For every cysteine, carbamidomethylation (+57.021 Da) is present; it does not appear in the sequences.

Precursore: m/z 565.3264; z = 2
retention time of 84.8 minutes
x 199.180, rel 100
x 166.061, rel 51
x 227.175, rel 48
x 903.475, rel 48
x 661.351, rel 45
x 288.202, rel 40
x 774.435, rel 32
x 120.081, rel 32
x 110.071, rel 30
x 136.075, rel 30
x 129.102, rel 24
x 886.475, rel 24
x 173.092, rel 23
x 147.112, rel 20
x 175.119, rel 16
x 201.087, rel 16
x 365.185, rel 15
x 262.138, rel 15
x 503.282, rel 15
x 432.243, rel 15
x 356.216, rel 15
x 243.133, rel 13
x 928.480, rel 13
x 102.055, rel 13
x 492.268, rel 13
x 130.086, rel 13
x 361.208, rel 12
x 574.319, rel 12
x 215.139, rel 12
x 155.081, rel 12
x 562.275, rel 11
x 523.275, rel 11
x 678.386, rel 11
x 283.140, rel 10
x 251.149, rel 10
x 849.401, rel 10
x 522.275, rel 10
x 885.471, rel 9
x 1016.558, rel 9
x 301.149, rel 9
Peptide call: LLQ(+0.98)LSAAAVDK
Confidence in the match: 0.99
Runners-up: -
Formula: C50H88N12O17 | Matched intensity: 54% | Bond coverage: 10 of 10 | Residues the ladder does not order: none
Fragment assignments: 147.112 is y_1 | 262.138 is y_2 | 361.208 is y_3 | 432.243 is y_4 | 503.282 is y_5 | 574.319 is y_6 | 661.351 is y_7 | 774.435 is y_8 | 903.475 is y_9 | 1016.558 is y_10 | 227.175 is b_2 | 356.216 is b_3 | 129.102 is y_1-H2O | 130.086 is y_1-NH3 | 885.471 is y_9-H2O | 199.180 is a_2 | 215.139 is internal-LQ(+0.98)-CO | 243.133 is internal-LQ(+0.98) | 301.149 is internal-SAAA

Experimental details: In terms of species, the sample is from Homo sapiens. Sample conditions: material: ejaculated spermatozoa. The protein sample was treated with trypsin for digestion. Fragmented using HCD.